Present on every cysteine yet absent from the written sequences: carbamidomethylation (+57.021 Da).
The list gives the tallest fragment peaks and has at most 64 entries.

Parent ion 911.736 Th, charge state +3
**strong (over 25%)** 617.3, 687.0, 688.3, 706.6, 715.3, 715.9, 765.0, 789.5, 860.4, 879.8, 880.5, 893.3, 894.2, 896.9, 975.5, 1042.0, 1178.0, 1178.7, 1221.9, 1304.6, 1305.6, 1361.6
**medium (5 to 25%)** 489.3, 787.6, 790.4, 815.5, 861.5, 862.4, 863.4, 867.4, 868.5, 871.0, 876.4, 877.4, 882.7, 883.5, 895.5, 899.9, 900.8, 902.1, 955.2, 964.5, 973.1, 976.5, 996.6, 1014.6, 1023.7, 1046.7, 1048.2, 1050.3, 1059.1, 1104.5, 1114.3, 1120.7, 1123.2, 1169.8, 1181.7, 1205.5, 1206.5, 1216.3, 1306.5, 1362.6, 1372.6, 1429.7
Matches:
- YGASPYWHDGAVGPGNEDATAQGEQR 99%
Intensity explained: 60% | Backbone bonds with an ion: 15 of 25 | Protein match: Uncharacterized protein (CHLRE_16g649550v5, A0A2K3CSQ3) | Residues: 867-892 | Species: Chlamydomonas reinhardtii | Order not shown by the fragments: Y1-A3, P5-Y6, H8-A11, P14-N16, G23-E24, Q25-R26
Ion assignments: 489.3 y4, 617.3 y5, 687.0 y13^2, 688.3 y6, 715.3 y14^2, 765.0 y15^2, 789.5 y7, 790.4 y7 iso1, 815.5 b16^2, 860.4 y8, 861.5 y8 iso1, 871.0 b17-H2O^2, 879.8 b17^2, 955.2 y19^2, 973.1 b19^2, 975.5 y9, 976.5 y9 iso1, 1014.6 b20-H2O^2, 1023.7 b20^2, 1048.2 y20^2, 1059.1 b21^2, 1104.5 y10, 1120.7 y21-H2O^2, 1123.2 b22^2, 1178.0 y22^2, 1205.5 b11, 1206.5 b11 iso1, 1216.3 b24^2, 1221.9 y23^2, 1304.6 b12, 1305.6 b12 iso1, 1361.6 b13, 1362.6 b13 iso1, 1372.6 y13, 1429.7 y14

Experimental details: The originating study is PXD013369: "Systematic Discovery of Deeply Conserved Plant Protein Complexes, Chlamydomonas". Sample organism: Chlamydomonas reinhardtii. Experimental condition: run type: fraction series; material: whole cells; fraction: 50. Proteolysis was carried out with trypsin. The technique used to fragment the peptides was CID. MS2 resolution: low (0.5 m/z tolerance).